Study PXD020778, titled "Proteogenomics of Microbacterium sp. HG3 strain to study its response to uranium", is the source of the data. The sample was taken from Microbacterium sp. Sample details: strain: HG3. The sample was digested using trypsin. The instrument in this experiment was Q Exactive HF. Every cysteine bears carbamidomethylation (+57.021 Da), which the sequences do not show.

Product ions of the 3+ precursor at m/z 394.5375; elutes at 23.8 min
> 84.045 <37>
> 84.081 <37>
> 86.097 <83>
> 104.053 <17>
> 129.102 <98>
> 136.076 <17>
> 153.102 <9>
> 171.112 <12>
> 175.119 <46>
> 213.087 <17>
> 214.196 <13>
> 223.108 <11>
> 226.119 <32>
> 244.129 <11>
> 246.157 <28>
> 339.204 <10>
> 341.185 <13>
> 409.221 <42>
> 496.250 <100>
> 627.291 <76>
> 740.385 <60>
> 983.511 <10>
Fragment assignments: K-17 immonium (84.08), L/I immonium (86.10), M immonium (104.05), Y immonium (136.08), a2 (171.11), y1 (175.12), internal PD (213.09), internal DK (244.13), y2 (246.16), internal PDK (341.19), y3 (409.22), y4 (496.25), y5 (627.29), y6 (740.39), y8 (983.51)
Candidates, best first:
1) TPDKLMSYAR (99%)
Mods: none
Formula: C51H84N14O16S
Theoretical neutral mass: 1180.5910 Da
Explained intensity: 73%
Cleavages seen: 7 of 9
Protein match: N5-carboxyaminoimidazole ribonucleotide mutase (purE, A0A4Y4B8S4)
Protein positions: 50-59
Precursor neutral mass: 1180.591 Da